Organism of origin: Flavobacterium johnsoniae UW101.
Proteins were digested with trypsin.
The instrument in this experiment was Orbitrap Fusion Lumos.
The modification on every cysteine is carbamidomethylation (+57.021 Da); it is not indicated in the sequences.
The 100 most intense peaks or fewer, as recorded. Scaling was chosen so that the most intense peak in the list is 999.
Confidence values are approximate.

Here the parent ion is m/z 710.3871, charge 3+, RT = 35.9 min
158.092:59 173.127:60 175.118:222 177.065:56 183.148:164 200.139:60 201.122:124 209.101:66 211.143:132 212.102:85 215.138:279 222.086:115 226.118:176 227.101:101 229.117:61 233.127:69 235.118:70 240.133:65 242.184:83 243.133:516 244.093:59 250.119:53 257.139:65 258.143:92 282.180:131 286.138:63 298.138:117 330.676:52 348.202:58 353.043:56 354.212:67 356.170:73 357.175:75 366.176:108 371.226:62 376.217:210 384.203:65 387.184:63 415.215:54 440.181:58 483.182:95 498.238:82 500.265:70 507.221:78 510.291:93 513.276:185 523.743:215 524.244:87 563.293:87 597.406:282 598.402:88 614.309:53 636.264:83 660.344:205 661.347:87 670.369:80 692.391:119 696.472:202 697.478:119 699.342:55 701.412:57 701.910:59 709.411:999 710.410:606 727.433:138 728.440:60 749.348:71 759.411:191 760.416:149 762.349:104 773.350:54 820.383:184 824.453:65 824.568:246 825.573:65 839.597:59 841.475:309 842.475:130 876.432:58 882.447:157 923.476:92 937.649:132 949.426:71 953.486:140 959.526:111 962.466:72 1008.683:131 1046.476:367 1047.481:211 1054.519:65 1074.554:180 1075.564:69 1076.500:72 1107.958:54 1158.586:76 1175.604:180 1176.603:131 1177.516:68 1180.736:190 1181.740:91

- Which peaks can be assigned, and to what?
  376.217 = y4; 513.276 = y5 +H; 257.139 = y5(2+); 660.344 = y6 +F; 330.676 = y6(2+); 759.411 = y7 +V; 959.526 = y9 +SI; 1074.554 = y10 +D; 1175.604 = y11 +T; 727.433 = b7; 841.475 = b8 +N; 211.143 = b2-17; 824.453 = b8-17; 240.133 = internal ISG-18; 258.143 = internal ISG; 356.170 = internal FHA; 357.175 = internal LEN; 371.226 = internal ISGL; 384.203 = internal VFH; 387.184 = internal SGLE; 415.215 = internal DSIV; 661.347 = y6+i; 728.440 = b7+i; 760.416 = y7+i; 842.475 = b8+i; 1075.564 = y10+i; 1176.603 = y11+i

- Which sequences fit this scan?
  #1 KVISGLENITDSIVFHAGTK [almost certain, 99%]

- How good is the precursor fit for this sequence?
  Error in ppm: -6.3 (calculated m/z 710.3915).

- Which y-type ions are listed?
  y4, y5, y6, y7, y9, y10 and y11.

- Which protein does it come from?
  Phosphoribosylamine--glycine ligase (purD, A5FL49), residues 352 to 371.